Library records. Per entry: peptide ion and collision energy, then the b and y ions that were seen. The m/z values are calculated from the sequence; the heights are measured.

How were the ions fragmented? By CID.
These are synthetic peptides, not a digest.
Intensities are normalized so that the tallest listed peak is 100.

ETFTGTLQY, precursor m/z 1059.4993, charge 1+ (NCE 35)
310.140(3) "y2"
378.166(1) "b3"
423.224(6) "y3"
479.214(2) "b4"
524.271(4) "y4"
536.235(2) "b5"
581.293(11) "y5"
637.283(14) "b6"
682.341(54) "y6"
750.367(55) "b7"
829.409(38) "y7"
878.425(100) "b8"
930.457(1) "y8"

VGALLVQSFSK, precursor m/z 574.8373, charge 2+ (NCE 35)
228.134(11) "b3"
234.145(7) "y2"
341.218(17) "b4"
348.190(1) "y6(2+)"
381.213(11) "y3"
404.732(1) "y7(2+)"
454.302(41) "b5"
461.274(4) "y8(2+)"
468.245(28) "y4"
496.792(6) "y9(2+)"
525.303(7) "y10(2+)"
553.371(25) "b6"
596.304(39) "y5"
681.429(16) "b7"
695.372(100) "y6"
768.461(4) "b8"
808.456(68) "y7"
915.530(9) "b9"
921.540(17) "y8"
992.578(8) "y9"
1002.562(8) "b10"
1049.599(7) "y10"

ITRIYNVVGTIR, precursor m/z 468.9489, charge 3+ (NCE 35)
175.119(1) "y1"
186.124(1) "b3(2+)"
195.129(1) "y3(2+)"
215.139(1) "b2"
223.640(1) "y4(2+)"
273.174(16) "y5(2+)"
288.203(1) "y2"
322.708(3) "y6(2+)"
324.197(1) "b5(2+)"
371.240(1) "b3"
379.730(1) "y7(2+)"
381.219(6) "b6(2+)"
389.251(5) "y3"
430.753(68) "b7(2+)"
446.272(100) "y4"
461.261(1) "y8(2+)"
480.287(10) "b8(2+)"
484.324(1) "b4"
508.798(2) "b9(2+)"
545.341(63) "y5"
559.322(1) "b10(2+)"
595.854(6) "y10(2+)"
615.864(1) "b11(2+)"
644.409(3) "y6"
646.378(5) "y11(2+)"
647.388(4) "b5"
758.452(1) "y7"
761.430(8) "b6"
860.499(24) "b7"
921.515(1) "y8"
959.567(1) "b8"
1016.589(1) "b9"
1034.599(1) "y9"

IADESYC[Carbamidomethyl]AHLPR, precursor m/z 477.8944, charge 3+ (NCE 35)
175.119(1) "y1"
185.128(7) "b2"
193.132(1) "y3(2+)"
272.172(1) "y2"
297.180(1) "y5(2+)"
300.155(1) "b3"
377.195(1) "y6(2+)"
385.256(1) "y3"
429.198(1) "b4"
458.727(3) "y7(2+)"
502.243(7) "y8(2+)"
516.230(1) "b5"
522.315(1) "y4"
524.214(1) "b9(2+)"
566.764(5) "y9(2+)"
593.352(1) "y5"
624.277(100) "y10(2+)"
659.796(36) "y11(2+)"
679.293(1) "b6"
753.382(1) "y6"
839.324(1) "b7"
916.446(1) "y7"
1003.478(1) "y8"
1047.420(1) "b9"

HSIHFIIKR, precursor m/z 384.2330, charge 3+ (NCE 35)
113.053(1) "b2(2+)"
152.111(1) "y2(2+)"
175.119(23) "y1"
208.653(2) "y3(2+)"
225.098(12) "b2"
238.124(26) "b4(2+)"
265.195(10) "y4(2+)"
303.214(18) "y2"
311.658(56) "b5(2+)"
338.729(76) "y5(2+)"
368.200(24) "b6(2+)"
407.258(20) "y6(2+)"
416.298(100) "y3"
424.742(4) "b7(2+)"
463.800(11) "y7(2+)"
475.241(64) "b4"
488.790(4) "b8(2+)"
507.316(60) "y8(2+)"
529.382(65) "y4"
622.310(13) "b5"
676.450(22) "y5"
735.394(3) "b6"
813.509(1) "y6"
848.478(4) "b7"

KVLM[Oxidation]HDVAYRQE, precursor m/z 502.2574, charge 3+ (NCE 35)
148.060(2) "y1"
171.131(1) "b3(2+)"
228.171(1) "b2"
276.119(1) "y2"
298.145(2) "y4(2+)"
313.178(5) "b5(2+)"
333.664(5) "y5(2+)"
341.255(1) "b3"
370.692(55) "b6(2+)"
383.198(3) "y6(2+)"
420.226(53) "b7(2+)"
432.220(11) "y3"
440.712(2) "y7(2+)"
455.744(31) "b8(2+)"
488.290(3) "b4"
509.241(3) "y8(2+)"
537.276(5) "b9(2+)"
582.759(9) "y9(2+)"
595.283(44) "y4"
615.327(9) "b10(2+)"
625.349(8) "b5"
639.301(36) "y10(2+)"
666.321(100) "y5"
679.356(17) "b11(2+)"
688.835(67) "y11(2+)"
740.376(9) "b6"
765.389(33) "y6"
839.444(2) "b7"
880.416(10) "y7"
910.482(1) "b8"
1017.475(2) "y8"
1073.545(1) "b9"
1164.510(1) "y9"

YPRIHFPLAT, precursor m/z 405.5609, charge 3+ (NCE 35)
120.066(1) "y1"
191.103(1) "y2"
209.116(1) "b3(2+)"
261.123(1) "b2"
265.658(1) "b4(2+)"
304.187(1) "y3"
334.187(5) "b5(2+)"
399.729(100) "y7(2+)"
407.722(2) "b6(2+)"
417.224(1) "b3"
456.248(1) "b7(2+)"
512.790(6) "b8(2+)"
526.306(1) "y9(2+)"
530.309(2) "b4"
548.308(46) "y5"
548.309(46) "b9(2+)"
667.367(1) "b5"
814.436(1) "b6"
911.489(1) "b7"